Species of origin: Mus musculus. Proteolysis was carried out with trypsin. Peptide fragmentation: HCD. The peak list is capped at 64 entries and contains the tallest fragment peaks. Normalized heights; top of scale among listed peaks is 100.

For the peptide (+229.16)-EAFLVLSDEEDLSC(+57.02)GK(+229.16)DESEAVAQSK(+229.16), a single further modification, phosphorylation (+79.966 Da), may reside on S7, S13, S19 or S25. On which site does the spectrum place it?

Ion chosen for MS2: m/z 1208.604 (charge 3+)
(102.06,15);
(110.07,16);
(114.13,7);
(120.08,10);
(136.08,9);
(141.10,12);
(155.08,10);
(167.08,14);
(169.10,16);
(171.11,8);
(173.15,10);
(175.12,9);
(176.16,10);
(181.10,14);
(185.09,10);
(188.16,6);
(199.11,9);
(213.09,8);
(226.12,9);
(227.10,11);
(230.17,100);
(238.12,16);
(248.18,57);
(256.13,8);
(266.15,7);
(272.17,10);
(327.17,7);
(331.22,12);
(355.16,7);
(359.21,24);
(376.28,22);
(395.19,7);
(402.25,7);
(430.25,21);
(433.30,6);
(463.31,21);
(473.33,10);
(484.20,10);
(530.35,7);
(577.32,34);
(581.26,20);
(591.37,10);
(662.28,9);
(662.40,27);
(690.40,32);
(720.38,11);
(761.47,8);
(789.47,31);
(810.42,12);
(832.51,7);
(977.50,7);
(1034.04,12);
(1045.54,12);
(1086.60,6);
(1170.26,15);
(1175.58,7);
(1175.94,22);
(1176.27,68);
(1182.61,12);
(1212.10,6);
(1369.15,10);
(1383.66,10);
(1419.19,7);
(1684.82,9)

Placement on S7 fits y14^2 at 977.50 and y15^2 at 1034.04; placement on S13 does not. Compatible with y14^2 at 977.50 and y15^2 at 1034.04: S7. Not compatible: S19. The modification must be on S7, not on S25, to fit y2 at 463.31, y4 at 662.40 and y15^2 at 1034.04. Modification site S7, peptide (+229.16)-EAFLVLS(+79.97)DEEDLSC(+57.02)GK(+229.16)DESEAVAQSK(+229.16).

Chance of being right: 98%
What each peak is:
m/z 102.06: immonium E
m/z 120.08: immonium F
m/z 230.17: intact tag
m/z 331.22: a1
m/z 359.21: b1
m/z 376.28: y1
m/z 402.25: a2
m/z 430.25: b2
m/z 463.31: y2
m/z 577.32: b3
m/z 591.37: y3
m/z 662.40: y4
m/z 690.40: b4
m/z 761.47: y5
m/z 789.47: b5
m/z 832.51: y6
m/z 977.50: y14^2
m/z 1034.04: y15^2
m/z 1086.60: b8-H3PO4
m/z 1175.94: precursor-H3PO4^3
m/z 1176.27: precursor-H3PO4^3 iso1
m/z 1369.15: y21-H3PO4^2